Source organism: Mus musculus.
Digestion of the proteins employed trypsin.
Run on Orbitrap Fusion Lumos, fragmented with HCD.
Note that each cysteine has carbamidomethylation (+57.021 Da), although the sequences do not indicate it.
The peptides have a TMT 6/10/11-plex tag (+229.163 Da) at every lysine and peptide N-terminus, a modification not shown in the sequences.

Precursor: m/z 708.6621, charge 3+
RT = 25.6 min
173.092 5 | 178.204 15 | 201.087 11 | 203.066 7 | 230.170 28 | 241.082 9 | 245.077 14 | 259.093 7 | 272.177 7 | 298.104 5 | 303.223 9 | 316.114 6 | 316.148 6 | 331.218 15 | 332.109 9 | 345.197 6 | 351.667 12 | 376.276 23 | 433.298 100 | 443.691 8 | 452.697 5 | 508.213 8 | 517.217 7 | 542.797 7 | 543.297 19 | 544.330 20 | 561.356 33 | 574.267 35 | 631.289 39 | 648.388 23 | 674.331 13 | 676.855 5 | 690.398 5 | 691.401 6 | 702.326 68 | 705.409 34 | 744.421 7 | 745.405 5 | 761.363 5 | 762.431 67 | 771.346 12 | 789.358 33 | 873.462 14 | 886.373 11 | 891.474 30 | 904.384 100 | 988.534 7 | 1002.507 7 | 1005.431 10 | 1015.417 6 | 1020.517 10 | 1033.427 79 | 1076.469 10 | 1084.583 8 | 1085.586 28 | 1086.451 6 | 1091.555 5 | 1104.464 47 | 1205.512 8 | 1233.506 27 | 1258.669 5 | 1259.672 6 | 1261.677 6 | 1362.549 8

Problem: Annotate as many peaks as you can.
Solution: y(1)+ at 376.276 | y(2)+ at 433.298 | y(3)+ at 561.356 | y(4)+ at 648.388 | y(5)+ at 705.409 | y(6)+ at 762.431 | y(7)+ at 891.474 | y(8)+ at 1020.517 | y(9)+ at 1091.555 | b(1)+ at 345.197 | b(3)+ at 574.267 | b(4)+ at 631.289 | b(5)+ at 702.326 | b(6)+ at 789.358 | b(7)+ at 904.384 | b(8)+ at 1033.427 | b(9)+ at 1104.464 | b(10)+ at 1233.506 | b(11)+ at 1362.549 | y(3)-NH3+ at 544.330 | y(6)-H2O+ at 744.421 | y(6)-NH3+ at 745.405 | y(7)-H2O+ at 873.462 | y(8)-H2O+ at 1002.507 | b(6)-H2O+ at 771.346 | b(7)-H2O+ at 886.373 | b(8)-H2O+ at 1015.417 | b(9)-H2O+ at 1086.451 | a(5)+ at 674.331 | a(6)+ at 761.363 | a(8)+ at 1005.431 | a(9)+ at 1076.469 | a(10)+ at 1205.512 | EA-CO internal at 173.092 | EA internal at 201.087 | SD internal at 203.066 | EE-H2O internal at 241.082 | DE internal at 245.077 | EE internal at 259.093 | DEA-H2O internal at 298.104 | DEA internal at 316.114 | SDE internal at 332.109 | tag ion at 230.170

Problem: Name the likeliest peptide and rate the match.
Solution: DNDGASDEAEEGGSQGK
Est. probability: 99%

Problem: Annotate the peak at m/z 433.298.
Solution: The ion at m/z 433.298 is y(2)+, corresponding to the last 2 residues (GK), charge 1+.

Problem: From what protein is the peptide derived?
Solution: Protein phosphatase 1B (Ppm1b, Q99NF7), residues 375 to 391.

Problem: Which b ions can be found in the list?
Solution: b1, b3, b4, b5, b6, b7, b8, b9, b10 and b11.